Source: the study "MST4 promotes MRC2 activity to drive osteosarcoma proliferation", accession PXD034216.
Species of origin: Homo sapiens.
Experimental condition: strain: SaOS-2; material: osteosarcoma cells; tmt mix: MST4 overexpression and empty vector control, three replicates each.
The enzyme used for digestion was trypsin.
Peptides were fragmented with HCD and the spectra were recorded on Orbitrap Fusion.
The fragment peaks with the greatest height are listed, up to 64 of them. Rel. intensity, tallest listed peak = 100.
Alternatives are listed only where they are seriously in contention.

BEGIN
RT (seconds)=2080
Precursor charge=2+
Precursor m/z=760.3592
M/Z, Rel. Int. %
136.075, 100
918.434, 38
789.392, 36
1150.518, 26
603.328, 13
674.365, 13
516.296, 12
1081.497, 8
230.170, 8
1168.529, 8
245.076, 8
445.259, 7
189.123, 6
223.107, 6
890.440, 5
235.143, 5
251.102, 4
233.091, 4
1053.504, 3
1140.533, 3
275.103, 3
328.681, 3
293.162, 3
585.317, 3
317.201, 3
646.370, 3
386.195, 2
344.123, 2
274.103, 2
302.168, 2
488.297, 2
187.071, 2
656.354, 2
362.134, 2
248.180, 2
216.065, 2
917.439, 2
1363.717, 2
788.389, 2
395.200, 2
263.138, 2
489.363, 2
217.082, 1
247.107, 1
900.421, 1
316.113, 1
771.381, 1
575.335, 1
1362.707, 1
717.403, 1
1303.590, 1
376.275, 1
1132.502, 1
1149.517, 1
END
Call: [+229.1629]-SQASADEYSYVA, probability 99%
Molecular formula: C63[13C]4H99N14[15N]O25
Calculated mass: 1518.7041 Da
Precursor mass error: -0.2 ppm
Explained intensity: 90%
Bond coverage: 10 of 11
Organism: Homo sapiens
Neutral mass: 1518.704 Da
Matched peaks:
immonium Y	136.075
AD internal	187.071
y2+	189.123
DE-CO internal	217.082
YS-CO internal	223.107
cleaved tag	230.170
YS-H2O internal	233.091
YV-CO internal	235.143
DE internal	245.076
YS internal	251.102
YV internal	263.138
SAD internal	274.103
ADE internal	316.113
b1+	317.201
b2+	445.259
a3+	488.297
b3+	516.296
a4+	575.335
b4-H2O+	585.317
b4+	603.328
a5+	646.370
b5-H2O+	656.354
b5+	674.365
b6-H2O+	771.381
b6+	789.392
a7+	890.440
b7-H2O+	900.421
b7+	918.434
a8+	1053.504
b8+	1081.497
a9+	1140.533
b9-H2O+	1150.518
b9+	1168.529